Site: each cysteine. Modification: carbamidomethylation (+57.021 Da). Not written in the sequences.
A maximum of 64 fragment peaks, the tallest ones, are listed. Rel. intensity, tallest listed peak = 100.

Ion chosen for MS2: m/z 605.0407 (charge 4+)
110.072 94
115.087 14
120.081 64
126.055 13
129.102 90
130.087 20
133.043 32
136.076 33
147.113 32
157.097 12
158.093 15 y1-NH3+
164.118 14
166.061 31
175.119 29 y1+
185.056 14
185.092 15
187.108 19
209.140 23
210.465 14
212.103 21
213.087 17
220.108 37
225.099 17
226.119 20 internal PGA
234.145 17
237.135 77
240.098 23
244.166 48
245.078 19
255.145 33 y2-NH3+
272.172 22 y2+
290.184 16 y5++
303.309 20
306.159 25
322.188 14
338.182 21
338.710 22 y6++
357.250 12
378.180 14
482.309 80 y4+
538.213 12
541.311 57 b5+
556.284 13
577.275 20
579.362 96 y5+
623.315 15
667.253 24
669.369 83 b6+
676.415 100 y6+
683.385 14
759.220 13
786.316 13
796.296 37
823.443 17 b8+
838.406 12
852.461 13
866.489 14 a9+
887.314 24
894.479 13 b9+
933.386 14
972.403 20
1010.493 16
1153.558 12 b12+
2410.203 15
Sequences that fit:
1. IVRGDQPGASGDNDDDEPPPLPR	90%
Mods: none
Chemical formula: C100H157N31O39
Theoretical neutral mass: 2416.1255 Da
Matched intensity: 35%
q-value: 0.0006
Protein: Membrane-associated progesterone receptor component 1 (Pgrmc1, O55022)
Position in protein: 45-67
Taxon: Mus musculus
Order not fixed by the main ion series: I1-D5, P7-G8, S10-D12, N13-E17, P20-L21

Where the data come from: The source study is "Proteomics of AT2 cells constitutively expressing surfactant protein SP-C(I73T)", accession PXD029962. Sample source (organism): Mus musculus. Experimental condition: strain: C57BL/6J; material: isolated lung alveolar type 2 cells; genotype: wild type (WT/CreERT). The digestion used trypsin. Setup: Q Exactive HF, HCD.